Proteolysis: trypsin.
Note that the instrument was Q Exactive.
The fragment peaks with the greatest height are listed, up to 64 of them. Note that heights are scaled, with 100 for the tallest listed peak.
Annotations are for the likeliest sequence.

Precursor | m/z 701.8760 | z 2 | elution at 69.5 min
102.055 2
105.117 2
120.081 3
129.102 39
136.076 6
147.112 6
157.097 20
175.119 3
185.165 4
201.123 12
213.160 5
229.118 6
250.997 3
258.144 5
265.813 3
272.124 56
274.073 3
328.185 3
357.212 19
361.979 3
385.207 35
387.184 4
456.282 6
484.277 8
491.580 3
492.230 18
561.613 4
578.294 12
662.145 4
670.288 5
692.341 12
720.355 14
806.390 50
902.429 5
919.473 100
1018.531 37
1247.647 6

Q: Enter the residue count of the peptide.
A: It has 13 residues.

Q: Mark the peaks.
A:
ion	m/z
y1	147.112
y4	492.230
y6	692.341
y7	806.390
y8	919.473
y9	1018.531
b2	157.097
b3	272.124
b4	385.207
b5	484.277
y2-H2O	258.144
y3-H2O	387.184
a2	129.102
a4	357.212
a5	456.282
int LV-CO	185.165
int SL	201.123
int LV	213.160
int DL	229.118
int VDL	328.185
immonium E	102.055

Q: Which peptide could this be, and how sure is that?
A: GVDLVLNSLSEEK (prob. 99%)

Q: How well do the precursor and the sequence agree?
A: theoretical_mz=701.8748; error=+1.7 ppm.

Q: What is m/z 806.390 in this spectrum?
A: The peak at m/z 806.390 is y7: the last 7 residues (NSLSEEK), charge 1+.

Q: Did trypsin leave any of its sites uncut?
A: None present.

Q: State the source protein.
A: Fatty acid synthase (FASN1, B7Z001), residues 1769 to 1781.